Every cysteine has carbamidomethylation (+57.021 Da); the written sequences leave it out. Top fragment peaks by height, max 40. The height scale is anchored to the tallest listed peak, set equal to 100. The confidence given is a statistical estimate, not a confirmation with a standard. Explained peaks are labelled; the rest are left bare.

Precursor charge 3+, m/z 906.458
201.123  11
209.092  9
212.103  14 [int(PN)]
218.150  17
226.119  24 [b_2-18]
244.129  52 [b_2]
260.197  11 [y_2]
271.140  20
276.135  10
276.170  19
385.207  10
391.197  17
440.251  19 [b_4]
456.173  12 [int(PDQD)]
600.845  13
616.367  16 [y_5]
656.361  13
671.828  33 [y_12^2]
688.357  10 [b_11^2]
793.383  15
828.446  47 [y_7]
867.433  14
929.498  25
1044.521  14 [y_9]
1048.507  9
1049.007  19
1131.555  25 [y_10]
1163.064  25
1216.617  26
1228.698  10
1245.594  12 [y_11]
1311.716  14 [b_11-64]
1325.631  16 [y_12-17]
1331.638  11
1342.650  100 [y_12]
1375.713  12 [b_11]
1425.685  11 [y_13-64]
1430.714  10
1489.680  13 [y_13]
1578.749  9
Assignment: KDPVKLTM(ox)WIM(ox)PNSDTPDQDLLK, 0.99
Formula: C119H193N29O39S2; Theoretical neutral mass: 2716.3452 Da; Explained intensity: 59%; Bond coverage: 10 of 22; Order taken from the database: K1-D2, P3-V4, K5-I10, D15-T16, P17-D18, Q19-L21, L22-K23

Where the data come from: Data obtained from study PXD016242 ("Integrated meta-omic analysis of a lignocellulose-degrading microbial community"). Digestion: trypsin. Instrument = Q Exactive; fragmentation = HCD.